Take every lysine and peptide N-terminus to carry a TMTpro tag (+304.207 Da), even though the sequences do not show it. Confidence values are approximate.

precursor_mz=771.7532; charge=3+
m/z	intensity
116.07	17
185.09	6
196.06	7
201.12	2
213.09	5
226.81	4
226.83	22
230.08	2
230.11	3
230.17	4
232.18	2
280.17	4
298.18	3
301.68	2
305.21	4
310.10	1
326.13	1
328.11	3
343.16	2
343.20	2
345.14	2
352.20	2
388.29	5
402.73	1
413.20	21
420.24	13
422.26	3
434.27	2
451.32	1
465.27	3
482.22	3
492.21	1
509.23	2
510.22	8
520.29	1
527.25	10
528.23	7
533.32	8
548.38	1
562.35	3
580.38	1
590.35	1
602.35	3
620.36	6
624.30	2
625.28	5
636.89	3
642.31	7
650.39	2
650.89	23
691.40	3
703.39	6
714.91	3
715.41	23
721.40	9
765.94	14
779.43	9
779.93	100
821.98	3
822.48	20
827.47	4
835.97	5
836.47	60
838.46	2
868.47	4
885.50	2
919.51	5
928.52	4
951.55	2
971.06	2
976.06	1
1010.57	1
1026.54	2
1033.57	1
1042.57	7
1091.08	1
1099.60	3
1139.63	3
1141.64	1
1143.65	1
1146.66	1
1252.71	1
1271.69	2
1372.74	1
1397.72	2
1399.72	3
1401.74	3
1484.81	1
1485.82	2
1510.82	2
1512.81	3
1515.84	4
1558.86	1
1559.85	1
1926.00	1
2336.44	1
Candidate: DISTFKEELPSLDNP (prob. 99%)
Modified residues: only the fixed ones | Chemical formula: C91[13C]14H167N19[15N]4O34 | Theoretical neutral mass: 2312.2397 Da | Explained intensity: 68% | Backbone bonds with an ion: 13 of 14 | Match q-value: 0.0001 | Protein: DUF2799 domain-containing protein (Bd3567, Q6MHH7) | Protein's organism: Bdellovibrio bacteriovorus | Measured neutral mass: 2312.238 Da
Explained peaks: y1 = 116.07, y2 = 230.11, y3 = 345.14, y6 = 642.31, b1 = 420.24, b2 = 533.32, b3 = 620.36, b4 = 721.40, b5 = 868.47, b6 2+ = 650.89, b7 2+ = 715.41, b8 = 1558.86, b8 2+ = 779.93, b9 2+ = 836.47, b11 2+ = 928.52, b13 2+ = 1042.57, b14 2+ = 1099.60, y2-NH3 = 213.09, y3-NH3 = 328.11, y5-H2O = 527.25, y5-NH3 = 528.23, y6-H2O = 624.30, y6-NH3 = 625.28, b3-H2O = 602.35, b4-H2O = 703.39, b9-H2O 2+ = 827.47, b11-H2O 2+ = 919.51, b12-H2O 2+ = 976.06, b13-H2O 2+ = 1033.57, b14-NH3 2+ = 1091.08, int PS = 185.09, int IS = 201.12, int DN = 230.08, int LPS-H2O = 280.17, int LPS = 298.18, int LDN = 343.16, int PSLD = 413.20, int KE = 562.35, int FK = 580.38, int KEE = 691.40, int FKEE = 838.46, intact tag = 305.21, b8 M+1 = 1559.85

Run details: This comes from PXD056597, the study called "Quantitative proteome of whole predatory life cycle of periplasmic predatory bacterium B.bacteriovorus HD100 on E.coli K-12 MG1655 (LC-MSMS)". The biological material was derived from Bdellovibrio bacteriovorus HD100. The sample: strain: HD100 and K-12 MG1655; material: cell pellet; genotype: wild type; medium: Ca/HEPES buffer. Enzyme used for proteolysis: trypsin. The experiment used Orbitrap Fusion Lumos as its mass spectrometer.